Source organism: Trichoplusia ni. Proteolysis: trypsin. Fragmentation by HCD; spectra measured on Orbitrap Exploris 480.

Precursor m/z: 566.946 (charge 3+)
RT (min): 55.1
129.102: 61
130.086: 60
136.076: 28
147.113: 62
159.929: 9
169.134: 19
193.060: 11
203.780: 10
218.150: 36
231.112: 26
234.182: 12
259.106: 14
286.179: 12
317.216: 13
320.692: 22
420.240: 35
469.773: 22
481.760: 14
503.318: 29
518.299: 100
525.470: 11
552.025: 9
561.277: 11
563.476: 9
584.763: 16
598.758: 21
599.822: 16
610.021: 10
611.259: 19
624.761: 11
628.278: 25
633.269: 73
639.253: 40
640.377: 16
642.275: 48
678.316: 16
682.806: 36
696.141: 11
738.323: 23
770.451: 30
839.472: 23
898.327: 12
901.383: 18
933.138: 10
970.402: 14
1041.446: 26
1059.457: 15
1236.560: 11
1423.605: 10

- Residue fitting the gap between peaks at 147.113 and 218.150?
  The distance between the peaks is 71.037, which fits the residue mass of alanine (A), 71.037.

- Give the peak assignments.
  129.102: y1-H2O | 130.086: y1-NH3 | 136.076: immonium Y | 147.113: y1 | 218.150: y2 | 231.112: a2 | 259.106: b2 | 317.216: y3 | 320.692: y6++ | 503.318: y5 | 598.758: b10++ | 611.259: a5 | 633.269: b11-H2O++ | 639.253: b5 | 640.377: y6 | 642.275: b11++ | 682.806: b12-H2O++ | 738.323: b6 | 901.383: b7 | 970.402: b8-H2O | 1041.446: b9-H2O | 1059.457: b9

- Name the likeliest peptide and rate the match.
  (-17.03)-QFENHVYSAHSVVAK
Conf.: near certain
Next best: nothing close

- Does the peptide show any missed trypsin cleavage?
  The peptide contains none.